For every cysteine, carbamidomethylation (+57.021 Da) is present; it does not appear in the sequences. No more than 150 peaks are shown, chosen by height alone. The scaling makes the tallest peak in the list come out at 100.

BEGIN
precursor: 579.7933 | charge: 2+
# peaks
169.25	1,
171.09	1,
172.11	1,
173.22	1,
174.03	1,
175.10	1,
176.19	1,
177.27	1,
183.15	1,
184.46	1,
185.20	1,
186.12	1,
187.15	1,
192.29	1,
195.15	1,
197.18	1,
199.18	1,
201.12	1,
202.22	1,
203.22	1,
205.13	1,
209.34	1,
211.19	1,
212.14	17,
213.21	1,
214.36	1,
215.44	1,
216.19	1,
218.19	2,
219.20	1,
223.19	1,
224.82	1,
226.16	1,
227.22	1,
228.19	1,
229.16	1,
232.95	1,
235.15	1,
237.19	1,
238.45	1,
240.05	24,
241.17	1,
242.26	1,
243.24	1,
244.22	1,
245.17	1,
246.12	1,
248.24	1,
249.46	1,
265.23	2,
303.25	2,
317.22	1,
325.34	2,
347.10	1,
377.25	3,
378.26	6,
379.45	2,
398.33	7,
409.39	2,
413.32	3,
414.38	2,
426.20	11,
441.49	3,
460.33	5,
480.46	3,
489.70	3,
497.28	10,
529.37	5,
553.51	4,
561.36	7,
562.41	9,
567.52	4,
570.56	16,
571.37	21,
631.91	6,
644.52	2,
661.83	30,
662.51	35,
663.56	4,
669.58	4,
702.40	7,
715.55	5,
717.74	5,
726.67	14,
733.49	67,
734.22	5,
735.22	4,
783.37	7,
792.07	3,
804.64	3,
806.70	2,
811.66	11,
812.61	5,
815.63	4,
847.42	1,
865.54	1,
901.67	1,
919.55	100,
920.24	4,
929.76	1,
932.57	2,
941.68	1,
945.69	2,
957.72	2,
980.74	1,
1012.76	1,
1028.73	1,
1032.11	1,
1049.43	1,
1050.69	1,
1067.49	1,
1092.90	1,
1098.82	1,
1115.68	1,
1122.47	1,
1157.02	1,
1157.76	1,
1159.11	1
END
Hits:
#1 (+26.02)-NVWASDIEAK (75%)
Peak annotations: 919.55 y8+ | 733.49 y7+ | 662.51 y6+ | 240.05 b2+ | 212.14 a2+ | 426.20 b3+ | 497.28 b4+ | 398.33 a3+ | 715.55 y7-H2O+ | 460.33 y4+ | 663.56 y6+ M+1 | 480.46 b4-NH3+ | 644.52 y6-H2O+

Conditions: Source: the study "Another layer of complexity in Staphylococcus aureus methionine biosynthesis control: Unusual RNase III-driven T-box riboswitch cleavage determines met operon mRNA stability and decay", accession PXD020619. Sample from Staphylococcus aureus subsp. aureus str. Newman. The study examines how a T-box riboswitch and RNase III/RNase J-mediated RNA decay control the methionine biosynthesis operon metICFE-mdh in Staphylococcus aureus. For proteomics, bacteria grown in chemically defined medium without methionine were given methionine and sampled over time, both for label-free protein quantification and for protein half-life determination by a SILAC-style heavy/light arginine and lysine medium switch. The sample: strain: Newman; material: cells; medium: chemically defined medium without methionine; treatment: methionine addition after methionine deprivation; dose: 10 mM methionine. Digestion enzyme: trypsin. The fragment scans are low resolution (about ±0.5 m/z).